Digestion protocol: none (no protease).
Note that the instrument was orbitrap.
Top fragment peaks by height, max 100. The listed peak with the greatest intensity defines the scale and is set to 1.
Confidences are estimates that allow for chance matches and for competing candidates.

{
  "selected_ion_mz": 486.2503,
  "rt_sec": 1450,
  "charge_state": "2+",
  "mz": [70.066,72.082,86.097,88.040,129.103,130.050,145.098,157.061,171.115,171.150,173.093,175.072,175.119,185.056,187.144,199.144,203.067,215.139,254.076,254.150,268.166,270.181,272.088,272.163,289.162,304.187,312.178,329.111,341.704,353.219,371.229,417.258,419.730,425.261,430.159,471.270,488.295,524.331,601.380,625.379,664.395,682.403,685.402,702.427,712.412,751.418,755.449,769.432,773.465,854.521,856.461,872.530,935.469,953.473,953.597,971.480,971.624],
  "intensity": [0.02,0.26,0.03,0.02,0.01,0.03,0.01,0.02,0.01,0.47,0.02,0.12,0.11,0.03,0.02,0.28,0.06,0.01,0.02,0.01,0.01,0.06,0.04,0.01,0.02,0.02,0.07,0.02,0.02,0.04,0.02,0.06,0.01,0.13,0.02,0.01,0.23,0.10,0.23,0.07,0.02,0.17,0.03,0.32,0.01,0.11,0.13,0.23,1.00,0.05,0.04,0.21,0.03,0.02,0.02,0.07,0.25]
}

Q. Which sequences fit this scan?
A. DSSGTVLHR
Chance of being right: 99%

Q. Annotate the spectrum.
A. 72.082 (immonium V), 769.432 (y(7)), 682.403 (y(6)), 425.261 (y(3)), 175.072 (a(2)), 751.418 (y(7)-H2O), 175.119 (y(1)), 524.331 (y(4)), 312.178 (y(2)), 625.379 (y(5)), 203.067 (b(2)), 856.461 (y(8)), 272.088 (b(3)-H2O), 185.056 (b(2)-H2O), 86.097 (immonium L/I), 341.704 (y(6)(2+)), 304.187 (y(5)-H2O(2+)), 430.159 (b(5)-H2O), 88.040 (a(1)), 329.111 (b(4)-H2O), 664.395 (y(6)-H2O), 419.730 (y(8)-H2O(2+))
Another precursor seems to contribute: VVATIAKNR, 2+, precursor 486.30. Ions: 199.144 (b(2)), 270.181 (b(3)), 289.162 (y(2)), 371.229 (b(4)), 417.258 (y(3)), 488.295 (y(4)), 601.380 (y(5)), 702.427 (y(6)), 773.465 (y(7)), 872.530 (y(8))